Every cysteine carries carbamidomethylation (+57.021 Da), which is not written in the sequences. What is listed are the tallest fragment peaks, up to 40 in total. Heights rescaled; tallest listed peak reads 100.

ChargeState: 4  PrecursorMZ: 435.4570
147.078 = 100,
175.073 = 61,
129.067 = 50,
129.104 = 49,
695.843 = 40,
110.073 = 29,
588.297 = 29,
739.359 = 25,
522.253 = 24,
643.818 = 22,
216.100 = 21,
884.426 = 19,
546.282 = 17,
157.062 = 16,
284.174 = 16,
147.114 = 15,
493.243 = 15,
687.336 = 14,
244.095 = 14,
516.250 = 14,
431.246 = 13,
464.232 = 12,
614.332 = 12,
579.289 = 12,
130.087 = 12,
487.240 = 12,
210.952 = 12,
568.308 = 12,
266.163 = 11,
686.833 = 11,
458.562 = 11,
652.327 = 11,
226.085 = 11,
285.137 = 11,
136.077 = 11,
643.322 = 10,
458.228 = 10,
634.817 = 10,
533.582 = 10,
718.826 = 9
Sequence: SSSSSQYKANMHFHK, secure
Error: +5.5 ppm | Bonds covered: 10 of 14 | Source protein: GRAM domain-containing protein 2B (GRAMD2B, Q96HH9) | Neutral mass: 1737.799 Da | Order taken from the database: Y7-K8, A9-M11
Fragment assignments:
- 110.073: immonium H
- 129.104: y1-H2O
- 130.087: y1-NH3
- 136.077: immonium Y
- 147.078: a2
- 147.114: y1
- 157.062: b2-H2O
- 175.073: b2
- 216.100: int SQ
- 244.095: b3-H2O
- 266.163: y2-H2O
- 284.174: y2
- 285.137: int HF
- 431.246: y3
- 464.232: y11 3+
- 493.243: y12 3+
- 522.253: y13 3+
- 568.308: y4
- 588.297: y9 2+
- 643.818: y10-NH3 2+
- 652.327: y10 2+
- 686.833: y11-H2O 2+
- 687.336: y11-NH3 2+
- 695.843: y11 2+
- 739.359: y12 2+
- 884.426: y7

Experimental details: Species sampled: Homo sapiens. Protease: trypsin. Spectra were acquired by HCD fragmentation.